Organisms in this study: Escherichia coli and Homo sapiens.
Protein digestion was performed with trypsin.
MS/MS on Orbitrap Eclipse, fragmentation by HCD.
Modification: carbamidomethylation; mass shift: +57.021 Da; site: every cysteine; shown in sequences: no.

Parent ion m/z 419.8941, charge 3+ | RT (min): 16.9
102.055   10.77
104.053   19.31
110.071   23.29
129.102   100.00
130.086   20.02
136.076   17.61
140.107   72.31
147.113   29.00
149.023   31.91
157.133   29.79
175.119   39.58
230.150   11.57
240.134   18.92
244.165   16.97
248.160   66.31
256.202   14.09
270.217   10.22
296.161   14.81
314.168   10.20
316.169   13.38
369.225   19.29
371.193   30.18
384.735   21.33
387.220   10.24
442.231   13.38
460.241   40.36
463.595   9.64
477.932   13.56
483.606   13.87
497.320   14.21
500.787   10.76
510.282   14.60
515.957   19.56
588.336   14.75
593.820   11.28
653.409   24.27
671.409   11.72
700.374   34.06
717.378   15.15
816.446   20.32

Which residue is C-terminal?
Lysine, written K.

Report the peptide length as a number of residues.
The peptide is 11 residues long.

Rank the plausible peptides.
AGEK[+56.0262]VEKPDTK (90%)

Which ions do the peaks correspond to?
[(102.06, "imm. E"), (129.10, "y1-H2O"), (130.09, "y1-NH3"), (147.11, "y1"), (230.15, "y2-H2O"), (248.16, "y2"), (371.19, "internal GEK[+56.0262]"), (442.23, "b4"), (460.24, "y4"), (500.79, "y8(2+)"), (588.34, "y5"), (593.82, "y10(2+)"), (717.38, "y6"), (816.45, "y7")]

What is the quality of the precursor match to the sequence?
The computed m/z is 419.8944; the error is therefore -0.6 ppm.

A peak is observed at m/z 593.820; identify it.
The signal at m/z 593.820 corresponds to y10(2+), namely the last 10 residues (GEKVEKPDTK), charge 2+.